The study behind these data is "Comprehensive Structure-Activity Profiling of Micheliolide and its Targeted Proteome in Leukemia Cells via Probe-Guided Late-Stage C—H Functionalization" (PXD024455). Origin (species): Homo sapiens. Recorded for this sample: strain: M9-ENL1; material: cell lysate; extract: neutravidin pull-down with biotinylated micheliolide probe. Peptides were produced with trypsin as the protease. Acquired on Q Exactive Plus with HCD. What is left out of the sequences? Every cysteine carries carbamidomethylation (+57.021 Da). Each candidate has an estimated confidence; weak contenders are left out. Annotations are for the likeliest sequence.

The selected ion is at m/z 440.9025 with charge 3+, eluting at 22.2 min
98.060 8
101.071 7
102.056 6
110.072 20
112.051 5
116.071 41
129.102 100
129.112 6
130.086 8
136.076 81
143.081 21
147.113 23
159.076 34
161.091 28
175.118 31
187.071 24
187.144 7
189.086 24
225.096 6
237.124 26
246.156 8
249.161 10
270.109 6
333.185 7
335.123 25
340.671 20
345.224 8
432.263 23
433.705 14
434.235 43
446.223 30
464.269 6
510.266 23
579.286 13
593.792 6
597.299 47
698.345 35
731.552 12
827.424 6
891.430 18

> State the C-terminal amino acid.
It is arginine (R).

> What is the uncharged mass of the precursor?
First m/z − 1.00728, then × 3: 1319.686 Da.

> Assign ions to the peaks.
175.118 -> y1 +R, 246.156 -> y2 +A, 345.224 -> y3 +V, 432.263 -> y4 +S, 579.286 -> y5 +M(+15.99), 891.430 -> y8 +PSQ, 446.223 -> y8(2+), 510.266 -> y9(2+) +K, 189.086 -> b2 +ST, 161.091 -> a2, 101.071 -> imm(Q), 129.112 -> imm(R)

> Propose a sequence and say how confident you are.
STIKPSQM(+15.99)SVAR
Confidence: 99%
Other candidates: none close

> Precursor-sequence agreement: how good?
Since the calculated m/z is 440.9029, the error works out to -0.8 ppm.

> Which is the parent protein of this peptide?
PAN2-PAN3 deadenylation complex catalytic subunit PAN2 (PAN2, Q504Q3), residues 998 to 1009.

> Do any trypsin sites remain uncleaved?
There are none.